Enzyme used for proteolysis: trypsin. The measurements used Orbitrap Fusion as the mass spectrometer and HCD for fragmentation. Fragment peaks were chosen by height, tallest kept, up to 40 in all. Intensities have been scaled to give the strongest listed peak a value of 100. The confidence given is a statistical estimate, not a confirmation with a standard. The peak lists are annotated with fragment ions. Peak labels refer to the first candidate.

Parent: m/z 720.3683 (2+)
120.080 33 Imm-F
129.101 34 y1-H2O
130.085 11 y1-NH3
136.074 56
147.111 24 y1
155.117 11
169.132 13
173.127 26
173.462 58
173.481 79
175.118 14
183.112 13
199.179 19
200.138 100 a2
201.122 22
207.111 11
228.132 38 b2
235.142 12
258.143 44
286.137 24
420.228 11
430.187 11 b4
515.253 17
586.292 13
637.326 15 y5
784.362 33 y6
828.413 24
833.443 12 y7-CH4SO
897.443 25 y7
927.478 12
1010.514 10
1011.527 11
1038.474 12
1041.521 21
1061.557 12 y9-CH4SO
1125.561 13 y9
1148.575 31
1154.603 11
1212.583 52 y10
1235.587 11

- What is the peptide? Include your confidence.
  NLSDLLM[+15.9949]NTQFK
Match confidence: 90%

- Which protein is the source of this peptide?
  NLR family CARD domain-containing protein 3 (H4Q32_030813, A0ABQ8L5R7), residues 792 to 803 (not unique: other genes encoding it, 13).

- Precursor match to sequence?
  The calculated m/z equals 720.3636; accordingly, the error equals +6.5 ppm.

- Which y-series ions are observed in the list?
  y1, y5, y6, y7, y9 and y10.